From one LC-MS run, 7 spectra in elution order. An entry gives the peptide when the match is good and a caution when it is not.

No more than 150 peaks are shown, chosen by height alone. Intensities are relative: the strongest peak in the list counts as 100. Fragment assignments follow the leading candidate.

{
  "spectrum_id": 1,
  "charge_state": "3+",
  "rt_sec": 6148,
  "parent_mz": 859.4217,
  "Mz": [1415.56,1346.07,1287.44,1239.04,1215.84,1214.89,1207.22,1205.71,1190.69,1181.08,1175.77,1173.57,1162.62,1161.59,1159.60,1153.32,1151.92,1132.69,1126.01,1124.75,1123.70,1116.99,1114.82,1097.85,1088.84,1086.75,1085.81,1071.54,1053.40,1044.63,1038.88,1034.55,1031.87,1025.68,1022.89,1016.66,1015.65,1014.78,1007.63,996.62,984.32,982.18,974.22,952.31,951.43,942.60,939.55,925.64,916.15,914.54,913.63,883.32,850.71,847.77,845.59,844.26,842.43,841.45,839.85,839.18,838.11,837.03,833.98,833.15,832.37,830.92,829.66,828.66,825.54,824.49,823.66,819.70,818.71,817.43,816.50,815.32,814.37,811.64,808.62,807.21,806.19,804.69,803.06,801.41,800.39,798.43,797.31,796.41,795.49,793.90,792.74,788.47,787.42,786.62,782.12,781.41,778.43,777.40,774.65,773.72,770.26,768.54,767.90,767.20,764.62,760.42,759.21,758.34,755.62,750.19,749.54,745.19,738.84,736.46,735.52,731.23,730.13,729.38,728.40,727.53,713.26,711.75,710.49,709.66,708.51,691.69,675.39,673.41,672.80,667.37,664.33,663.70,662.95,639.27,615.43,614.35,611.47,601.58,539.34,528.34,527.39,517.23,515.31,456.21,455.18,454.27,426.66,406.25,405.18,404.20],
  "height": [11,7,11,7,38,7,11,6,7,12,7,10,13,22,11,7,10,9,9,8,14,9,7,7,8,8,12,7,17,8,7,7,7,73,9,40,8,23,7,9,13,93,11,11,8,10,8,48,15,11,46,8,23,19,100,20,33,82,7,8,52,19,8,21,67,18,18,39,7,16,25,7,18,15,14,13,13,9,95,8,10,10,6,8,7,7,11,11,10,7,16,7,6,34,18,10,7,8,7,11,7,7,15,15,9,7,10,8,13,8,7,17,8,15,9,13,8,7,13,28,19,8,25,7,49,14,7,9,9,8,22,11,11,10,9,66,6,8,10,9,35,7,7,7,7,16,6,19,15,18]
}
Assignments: no ion series assigned
Hits: unidentified

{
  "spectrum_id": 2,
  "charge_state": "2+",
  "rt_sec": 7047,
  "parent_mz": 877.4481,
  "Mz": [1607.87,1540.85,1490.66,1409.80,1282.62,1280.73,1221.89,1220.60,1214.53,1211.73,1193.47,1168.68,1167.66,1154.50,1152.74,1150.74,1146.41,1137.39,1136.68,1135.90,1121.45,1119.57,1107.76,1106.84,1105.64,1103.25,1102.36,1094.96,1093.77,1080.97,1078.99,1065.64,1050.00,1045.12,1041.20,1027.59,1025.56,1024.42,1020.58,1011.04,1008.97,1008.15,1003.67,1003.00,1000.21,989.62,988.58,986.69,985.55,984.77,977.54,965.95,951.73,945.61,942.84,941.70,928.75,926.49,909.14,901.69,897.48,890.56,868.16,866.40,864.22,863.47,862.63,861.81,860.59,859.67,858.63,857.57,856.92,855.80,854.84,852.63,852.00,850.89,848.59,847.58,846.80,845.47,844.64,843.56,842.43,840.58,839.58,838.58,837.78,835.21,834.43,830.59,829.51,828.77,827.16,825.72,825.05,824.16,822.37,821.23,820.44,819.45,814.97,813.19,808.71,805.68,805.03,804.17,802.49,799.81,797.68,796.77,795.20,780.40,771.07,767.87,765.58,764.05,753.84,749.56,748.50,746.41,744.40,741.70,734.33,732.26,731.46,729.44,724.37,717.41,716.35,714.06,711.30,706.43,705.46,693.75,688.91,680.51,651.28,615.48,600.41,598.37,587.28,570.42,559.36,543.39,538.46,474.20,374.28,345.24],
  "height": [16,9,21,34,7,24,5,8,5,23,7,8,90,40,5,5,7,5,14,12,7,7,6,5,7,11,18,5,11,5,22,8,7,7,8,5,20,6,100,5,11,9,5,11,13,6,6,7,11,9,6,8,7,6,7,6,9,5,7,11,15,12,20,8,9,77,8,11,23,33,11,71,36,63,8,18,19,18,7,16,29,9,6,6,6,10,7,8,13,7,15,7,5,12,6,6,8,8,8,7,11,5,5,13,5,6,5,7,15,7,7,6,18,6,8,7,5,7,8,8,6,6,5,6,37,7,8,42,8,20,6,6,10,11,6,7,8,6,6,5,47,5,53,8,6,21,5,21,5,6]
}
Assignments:
b3	345.24
b4	474.20
y5	543.39
a5	559.36
b5	587.28
y6	600.41
a6	706.43
b6-H2O	716.35
y7	729.44
b6	734.33
y13++	771.07
y8	857.57
y8 iso1	858.63
b7	897.48
y9	1020.58
b8	1025.56
b9	1154.50
y10	1167.66
y10 iso1	1168.68
b10-H2O	1193.47
y11	1280.73
y12	1409.80
b13-H2O	1490.66
y13	1540.85
b14	1607.87
Hits:
- [Carbamidomethyl]-VGMELFYQEGPSIVK	0.85
Precursor error: +3.4 ppm

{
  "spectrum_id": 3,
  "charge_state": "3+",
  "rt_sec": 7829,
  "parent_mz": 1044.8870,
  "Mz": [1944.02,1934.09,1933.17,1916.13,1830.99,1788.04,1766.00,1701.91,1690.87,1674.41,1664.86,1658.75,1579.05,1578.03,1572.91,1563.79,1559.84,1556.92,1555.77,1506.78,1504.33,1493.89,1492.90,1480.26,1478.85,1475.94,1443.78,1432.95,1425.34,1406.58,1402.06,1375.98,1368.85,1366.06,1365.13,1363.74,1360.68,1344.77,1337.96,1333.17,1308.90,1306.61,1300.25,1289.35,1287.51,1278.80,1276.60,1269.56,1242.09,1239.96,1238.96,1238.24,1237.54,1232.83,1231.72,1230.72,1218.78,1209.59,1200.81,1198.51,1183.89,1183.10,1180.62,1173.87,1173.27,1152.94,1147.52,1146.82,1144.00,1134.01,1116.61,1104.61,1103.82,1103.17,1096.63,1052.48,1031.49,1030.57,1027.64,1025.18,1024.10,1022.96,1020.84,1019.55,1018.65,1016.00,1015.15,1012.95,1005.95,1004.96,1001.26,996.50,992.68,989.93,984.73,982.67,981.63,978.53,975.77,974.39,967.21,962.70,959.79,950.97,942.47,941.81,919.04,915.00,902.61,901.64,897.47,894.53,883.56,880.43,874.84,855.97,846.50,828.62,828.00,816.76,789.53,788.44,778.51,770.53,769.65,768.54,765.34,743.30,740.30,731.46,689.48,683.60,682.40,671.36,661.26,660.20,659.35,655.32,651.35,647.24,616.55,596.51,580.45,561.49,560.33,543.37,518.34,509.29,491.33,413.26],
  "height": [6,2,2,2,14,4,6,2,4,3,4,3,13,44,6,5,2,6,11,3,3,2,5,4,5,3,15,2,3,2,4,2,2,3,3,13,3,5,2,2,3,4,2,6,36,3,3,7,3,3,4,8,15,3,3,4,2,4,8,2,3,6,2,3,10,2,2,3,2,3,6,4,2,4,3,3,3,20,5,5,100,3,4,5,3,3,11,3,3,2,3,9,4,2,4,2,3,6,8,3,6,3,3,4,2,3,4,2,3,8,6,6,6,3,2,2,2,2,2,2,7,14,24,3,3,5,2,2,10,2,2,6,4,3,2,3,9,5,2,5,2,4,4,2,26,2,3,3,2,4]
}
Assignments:
y5	560.33
y5 iso1	561.49
y6	659.35
y6 iso1	660.20
b13++	740.30
y14++	778.51
y7	788.44
y15++	828.00
y8-H2O	883.56
y8	901.64
y9	1030.57
y9 iso1	1031.49
b20++	1116.61
b21++	1173.27
y11	1200.81
b22++	1237.54
b23++	1287.51
b13	1478.85
y14	1555.77
y14 iso1	1556.92
b14-H2O	1559.84
b14	1578.03
b14 iso1	1579.05
Hits:
- [Carbamidomethyl]-LVLNVGYSHPVEIVPEEGIEIEVPSQTK	0.25

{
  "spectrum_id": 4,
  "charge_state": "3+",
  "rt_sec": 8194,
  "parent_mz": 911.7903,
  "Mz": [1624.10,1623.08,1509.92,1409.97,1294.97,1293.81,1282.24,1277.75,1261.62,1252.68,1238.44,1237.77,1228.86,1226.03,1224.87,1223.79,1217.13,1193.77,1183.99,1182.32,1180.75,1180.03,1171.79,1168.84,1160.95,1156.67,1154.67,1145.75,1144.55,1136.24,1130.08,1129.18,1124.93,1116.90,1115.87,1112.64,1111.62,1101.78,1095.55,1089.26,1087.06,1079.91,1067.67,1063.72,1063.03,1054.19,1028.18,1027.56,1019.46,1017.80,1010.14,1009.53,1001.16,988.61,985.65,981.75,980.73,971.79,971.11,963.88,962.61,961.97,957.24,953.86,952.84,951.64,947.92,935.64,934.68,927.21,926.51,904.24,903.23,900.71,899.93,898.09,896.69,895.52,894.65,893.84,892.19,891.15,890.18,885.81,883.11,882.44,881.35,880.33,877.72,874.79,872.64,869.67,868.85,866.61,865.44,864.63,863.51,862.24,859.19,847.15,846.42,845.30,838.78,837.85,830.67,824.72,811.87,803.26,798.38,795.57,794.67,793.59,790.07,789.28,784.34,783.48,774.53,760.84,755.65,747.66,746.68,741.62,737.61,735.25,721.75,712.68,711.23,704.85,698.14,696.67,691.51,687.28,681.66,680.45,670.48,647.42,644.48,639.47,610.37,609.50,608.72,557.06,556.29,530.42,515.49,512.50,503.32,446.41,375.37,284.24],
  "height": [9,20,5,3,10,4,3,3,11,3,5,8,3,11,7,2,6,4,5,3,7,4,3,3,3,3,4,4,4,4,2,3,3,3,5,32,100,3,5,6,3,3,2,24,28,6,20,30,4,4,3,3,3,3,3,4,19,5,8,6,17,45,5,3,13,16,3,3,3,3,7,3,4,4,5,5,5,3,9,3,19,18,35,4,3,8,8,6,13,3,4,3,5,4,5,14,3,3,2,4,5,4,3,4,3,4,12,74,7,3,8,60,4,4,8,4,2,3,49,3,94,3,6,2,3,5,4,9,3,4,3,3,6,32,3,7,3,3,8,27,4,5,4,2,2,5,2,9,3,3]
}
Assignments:
b2	284.24
y3	375.37
y4	446.41
y5	609.50
y5 iso1	610.37
y6	680.45
b12++	704.85
b13-H2O++	746.68
b13++	755.65
y7	793.59
y7 iso1	794.67
b14-H2O++	803.26
y8	864.63
y8 iso1	865.44
y16++	877.72
b15++	892.19
y9	951.64
b17-H2O++	961.97
b17++	971.11
b8	980.73
b8 iso1	981.75
b18++	1027.56
b19++	1063.03
y10	1111.62
y10 iso1	1112.64
y22++	1226.03
y23++	1282.24
b11	1293.81
b13	1509.92
b14	1623.08
b14 iso1	1624.10
Hits:
- [Carbamidomethyl]-ILIFGHQNPDTDTIC[Carbamidomethyl]SAIAYADLK	0.65
- ILIFGH[Carbamidomethyl]QNPDTDTIC[Carbamidomethyl]SAIAYADLK	0.05
Positional isomers that this scan does not fully resolve.

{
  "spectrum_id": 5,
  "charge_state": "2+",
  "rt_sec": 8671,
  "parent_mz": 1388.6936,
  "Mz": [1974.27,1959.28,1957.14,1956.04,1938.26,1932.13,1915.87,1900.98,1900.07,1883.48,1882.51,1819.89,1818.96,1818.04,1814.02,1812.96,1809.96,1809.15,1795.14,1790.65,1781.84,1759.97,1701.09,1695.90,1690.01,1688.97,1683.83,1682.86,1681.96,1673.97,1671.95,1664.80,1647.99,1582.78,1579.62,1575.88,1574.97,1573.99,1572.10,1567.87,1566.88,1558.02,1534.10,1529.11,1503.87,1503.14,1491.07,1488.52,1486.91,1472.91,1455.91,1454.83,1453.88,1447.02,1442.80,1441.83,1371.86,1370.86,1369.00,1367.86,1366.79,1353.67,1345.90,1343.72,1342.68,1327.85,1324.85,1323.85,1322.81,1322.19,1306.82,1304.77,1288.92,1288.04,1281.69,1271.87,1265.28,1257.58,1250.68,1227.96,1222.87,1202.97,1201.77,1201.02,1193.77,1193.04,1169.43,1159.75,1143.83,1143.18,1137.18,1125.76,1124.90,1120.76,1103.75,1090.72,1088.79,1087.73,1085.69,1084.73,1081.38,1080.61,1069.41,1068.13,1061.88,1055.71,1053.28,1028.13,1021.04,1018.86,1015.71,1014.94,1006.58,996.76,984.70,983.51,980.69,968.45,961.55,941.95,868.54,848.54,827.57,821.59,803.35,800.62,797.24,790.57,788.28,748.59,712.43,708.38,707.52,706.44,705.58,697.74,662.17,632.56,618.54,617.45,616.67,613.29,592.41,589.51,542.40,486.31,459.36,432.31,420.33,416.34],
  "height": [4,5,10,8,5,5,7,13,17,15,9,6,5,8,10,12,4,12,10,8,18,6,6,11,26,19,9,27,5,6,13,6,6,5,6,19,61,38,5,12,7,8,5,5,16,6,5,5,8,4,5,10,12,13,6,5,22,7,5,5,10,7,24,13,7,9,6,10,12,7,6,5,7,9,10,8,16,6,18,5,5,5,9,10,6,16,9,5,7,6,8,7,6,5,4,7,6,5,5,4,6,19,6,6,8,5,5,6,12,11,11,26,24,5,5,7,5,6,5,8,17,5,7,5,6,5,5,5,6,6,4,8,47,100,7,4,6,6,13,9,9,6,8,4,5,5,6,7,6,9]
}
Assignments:
b4-H2O	486.31
a5	589.51
y5-NH3	592.41
b5	617.45
y6	706.44
y6 iso1	707.52
b6	748.59
y7	821.59
b7-H2O	827.57
y18++	1080.61
b9	1087.73
y9	1124.90
y21++	1250.68
b21++	1265.28
b12-NH3 or y11-NH3	1371.86
b13-NH3	1472.91
y12-NH3	1486.91
y12	1503.87
y13	1574.97
y13 iso1	1575.88
y14-H2O	1671.95
y14	1690.01
b15	1809.15
b15 iso1	1809.96
y16	1932.13
b16	1956.04
b16 iso1	1957.14
Hits:
- LYVQIMPLEDAN[Deamidated]TYRFDPFDVTK	0.80

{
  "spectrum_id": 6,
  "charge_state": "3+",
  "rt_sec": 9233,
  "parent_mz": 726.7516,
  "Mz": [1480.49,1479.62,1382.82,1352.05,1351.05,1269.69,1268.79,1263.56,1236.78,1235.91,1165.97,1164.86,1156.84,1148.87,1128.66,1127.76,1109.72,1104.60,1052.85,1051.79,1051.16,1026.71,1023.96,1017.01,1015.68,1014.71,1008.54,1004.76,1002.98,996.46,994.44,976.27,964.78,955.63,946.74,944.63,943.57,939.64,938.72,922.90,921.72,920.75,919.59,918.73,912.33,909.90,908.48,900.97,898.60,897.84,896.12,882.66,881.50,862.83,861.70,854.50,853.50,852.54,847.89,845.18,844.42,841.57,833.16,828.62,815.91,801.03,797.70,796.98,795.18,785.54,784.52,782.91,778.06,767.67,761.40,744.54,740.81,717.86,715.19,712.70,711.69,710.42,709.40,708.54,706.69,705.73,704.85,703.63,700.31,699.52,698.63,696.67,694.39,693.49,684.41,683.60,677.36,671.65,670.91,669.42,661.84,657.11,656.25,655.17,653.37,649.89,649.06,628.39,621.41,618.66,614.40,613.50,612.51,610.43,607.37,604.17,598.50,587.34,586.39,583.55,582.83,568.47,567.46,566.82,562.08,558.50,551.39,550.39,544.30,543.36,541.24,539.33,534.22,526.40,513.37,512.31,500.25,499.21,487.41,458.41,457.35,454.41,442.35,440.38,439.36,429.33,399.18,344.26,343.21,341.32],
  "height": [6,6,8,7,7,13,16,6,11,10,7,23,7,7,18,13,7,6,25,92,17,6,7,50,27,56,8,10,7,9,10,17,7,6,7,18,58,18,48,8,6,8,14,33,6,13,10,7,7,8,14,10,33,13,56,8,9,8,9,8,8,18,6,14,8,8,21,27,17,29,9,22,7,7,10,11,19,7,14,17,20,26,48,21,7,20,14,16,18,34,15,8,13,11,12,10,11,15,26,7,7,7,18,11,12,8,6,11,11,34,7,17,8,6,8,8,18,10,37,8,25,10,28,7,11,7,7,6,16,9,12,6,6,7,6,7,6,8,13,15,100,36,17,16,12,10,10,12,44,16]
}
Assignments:
b3	341.32
y3	343.21
y4-H2O	439.36
y4-NH3	440.38
b4	454.41
y4	457.35
y4 iso1	458.41
b11++	526.40
b5	567.46
b5 iso1	568.47
y5	586.39
y5 iso1	587.34
b13++	618.66
b7-H2O	693.49
y6	699.52
b15++	740.81
y15++	778.06
y7	828.62
b17-H2O++	852.54
b17++	861.70
b9	881.50
b9 iso1	882.66
b18++	918.73
b10	938.72
b10 iso1	939.64
y8	943.57
y8 iso1	944.63
y19++	976.27
y20++	1004.76
y9	1014.71
y9 iso1	1015.68
b20++	1017.01
b11	1051.79
b11 iso1	1052.85
y10-H2O	1109.72
y10	1127.76
b12	1164.86
b12 iso1	1165.97
b13	1235.91
Hits:
- [Carbamidomethyl]-IGLILGSGLGILADEIENPVK	0.85
Precursor error: +1.0 ppm

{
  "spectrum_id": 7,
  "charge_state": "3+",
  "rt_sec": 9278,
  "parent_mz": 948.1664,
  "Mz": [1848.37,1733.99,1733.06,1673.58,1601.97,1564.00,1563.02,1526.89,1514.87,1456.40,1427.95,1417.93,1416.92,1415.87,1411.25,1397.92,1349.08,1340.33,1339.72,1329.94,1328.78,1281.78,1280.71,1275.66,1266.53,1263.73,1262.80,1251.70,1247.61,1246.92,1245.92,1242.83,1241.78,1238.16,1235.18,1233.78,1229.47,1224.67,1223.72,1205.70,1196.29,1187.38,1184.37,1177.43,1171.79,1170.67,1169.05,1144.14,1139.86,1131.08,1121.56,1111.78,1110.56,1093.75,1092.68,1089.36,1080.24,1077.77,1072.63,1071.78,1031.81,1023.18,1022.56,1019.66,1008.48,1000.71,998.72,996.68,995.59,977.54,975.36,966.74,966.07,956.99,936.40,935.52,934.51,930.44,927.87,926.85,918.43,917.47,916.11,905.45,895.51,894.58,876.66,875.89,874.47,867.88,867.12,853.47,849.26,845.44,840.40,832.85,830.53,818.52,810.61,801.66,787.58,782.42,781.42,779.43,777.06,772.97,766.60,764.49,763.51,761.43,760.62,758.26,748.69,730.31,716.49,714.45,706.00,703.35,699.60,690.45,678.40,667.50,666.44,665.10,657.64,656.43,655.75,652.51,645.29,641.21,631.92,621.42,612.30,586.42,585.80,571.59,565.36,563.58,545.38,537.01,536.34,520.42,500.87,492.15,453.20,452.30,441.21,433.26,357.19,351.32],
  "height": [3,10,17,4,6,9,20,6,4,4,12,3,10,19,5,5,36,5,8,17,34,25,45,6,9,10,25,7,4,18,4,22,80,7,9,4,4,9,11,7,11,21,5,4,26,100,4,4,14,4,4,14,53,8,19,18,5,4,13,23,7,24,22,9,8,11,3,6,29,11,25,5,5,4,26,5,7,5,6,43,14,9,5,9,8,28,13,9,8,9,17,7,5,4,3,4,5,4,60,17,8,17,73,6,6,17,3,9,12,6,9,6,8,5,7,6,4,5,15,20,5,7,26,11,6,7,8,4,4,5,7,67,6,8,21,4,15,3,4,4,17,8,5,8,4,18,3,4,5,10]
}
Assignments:
y3	351.32
b3	357.19
y4	452.30
y4 iso1	453.20
b9++	500.87
b10++	536.34
b5	545.38
y5	565.36
b11++	585.80
b12++	621.42
b13++	665.10
y6	666.44
y6 iso1	667.50
b14-H2O++	699.60
y13++	714.45
y7-H2O	763.51
b15-H2O++	772.97
y7	781.42
y7 iso1	782.42
b7	787.58
y15++ or b16-H2O++	801.66
b16++	810.61
b17++	867.12
y8	894.58
y8 iso1	895.51
b19++	975.36
y9-H2O	977.54
y9	995.59
y9 iso1	996.68
y20-H2O++	1019.66
b20-H2O++	1022.56
b10	1071.78
b10 iso1	1072.63
b21++	1089.36
y10-H2O	1092.68
y10-H2O iso1	1093.75
y10	1110.56
b22++	1139.86
b11	1170.67
b11 iso1	1171.79
b23-H2O++	1187.38
b23++	1196.29
y11-H2O	1205.70
y11	1223.72
b12	1241.78
b12 iso1	1242.83
b24++	1246.92
y12-H2O	1262.80
y12	1280.71
y12 iso1	1281.78
b13	1328.78
b13 iso1	1329.94
b26++	1349.08
b14	1415.87
b14 iso1	1416.92
y14	1514.87
b17	1733.06
b17 iso1	1733.99
Hits:
- [Carbamyl]-TIVTSEIGRAVASSFGLDTIDTLTGFK	0.45

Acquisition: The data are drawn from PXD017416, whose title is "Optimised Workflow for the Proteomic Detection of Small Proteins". Derived from Bacillus subtilis subsp. subtilis str. 168. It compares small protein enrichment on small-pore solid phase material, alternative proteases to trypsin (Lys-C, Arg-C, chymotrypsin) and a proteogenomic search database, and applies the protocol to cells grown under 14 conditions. The sample: strain: 168 trp+; material: cells; extract: Lys-C digest; method: LTQ Orbitrap Elite, CID. The digest was prepared with trypsin. Frag. method: CID. Fragment tolerance: 0.5 m/z.